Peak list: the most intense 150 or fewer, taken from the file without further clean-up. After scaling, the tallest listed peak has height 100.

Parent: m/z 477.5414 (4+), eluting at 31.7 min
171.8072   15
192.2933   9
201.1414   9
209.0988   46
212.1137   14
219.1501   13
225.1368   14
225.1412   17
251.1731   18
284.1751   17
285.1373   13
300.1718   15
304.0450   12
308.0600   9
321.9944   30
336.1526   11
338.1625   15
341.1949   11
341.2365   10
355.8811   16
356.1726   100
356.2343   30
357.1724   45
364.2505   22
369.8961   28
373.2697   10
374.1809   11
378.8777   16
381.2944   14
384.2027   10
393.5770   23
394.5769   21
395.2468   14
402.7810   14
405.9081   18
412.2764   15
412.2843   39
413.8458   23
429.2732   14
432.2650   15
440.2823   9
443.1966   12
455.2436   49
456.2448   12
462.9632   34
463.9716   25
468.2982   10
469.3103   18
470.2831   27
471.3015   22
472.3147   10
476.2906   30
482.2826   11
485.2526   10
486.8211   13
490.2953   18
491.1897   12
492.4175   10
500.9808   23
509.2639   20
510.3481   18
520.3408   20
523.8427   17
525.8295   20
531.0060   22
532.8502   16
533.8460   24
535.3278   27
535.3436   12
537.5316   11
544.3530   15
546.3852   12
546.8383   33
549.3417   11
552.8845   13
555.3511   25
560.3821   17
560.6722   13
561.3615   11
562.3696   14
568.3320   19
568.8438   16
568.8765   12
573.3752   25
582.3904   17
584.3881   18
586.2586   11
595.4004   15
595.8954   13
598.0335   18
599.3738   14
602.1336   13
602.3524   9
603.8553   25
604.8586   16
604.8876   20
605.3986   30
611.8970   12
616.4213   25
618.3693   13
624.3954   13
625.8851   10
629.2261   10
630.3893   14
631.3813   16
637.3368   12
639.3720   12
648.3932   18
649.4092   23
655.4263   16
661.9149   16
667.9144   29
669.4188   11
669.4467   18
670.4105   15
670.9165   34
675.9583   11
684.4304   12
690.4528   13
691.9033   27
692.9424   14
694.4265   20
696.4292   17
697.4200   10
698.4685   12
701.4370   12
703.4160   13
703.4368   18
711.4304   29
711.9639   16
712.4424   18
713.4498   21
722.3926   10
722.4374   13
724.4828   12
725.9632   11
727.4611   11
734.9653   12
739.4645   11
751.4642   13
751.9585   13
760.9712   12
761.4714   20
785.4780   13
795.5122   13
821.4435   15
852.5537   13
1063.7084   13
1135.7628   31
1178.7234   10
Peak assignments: [(630.3893, "y5"), (701.4370, "y6"), (670.4105, "y12^2"), (209.0988, "b2"), (356.1726, "b3"), (455.2436, "b4"), (568.3320, "b5"), (470.2831, "b8^2"), (603.8553, "b11^2"), (639.3720, "b12^2"), (703.4160, "b13^2"), (618.3693, "y11-NH3^2"), (338.1625, "b3-H2O"), (637.3368, "b6-H2O"), (694.4265, "b13-H2O^2"), (751.4642, "b14-NH3^2"), (357.1724, "b3 13C"), (456.2448, "b4 13C")]
Candidate: AHFVLSKRGPLAKIWLA
Confidence: 90%
Precursor error: +3.1 ppm
Cleavages seen: 8 of 16
Observed mass: 1906.136 Da
Residues whose order the peaks leave open: A1-H2, S6-R8, G9-L11, I14-A17

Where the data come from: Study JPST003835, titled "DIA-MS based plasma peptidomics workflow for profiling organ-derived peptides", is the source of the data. Source species: Mus musculus. Sample details: material: cerebellum; extract: endogenous peptide extract. Proteolytic digestion was not part of the sample preparation. Which instrument? timsTOF HT.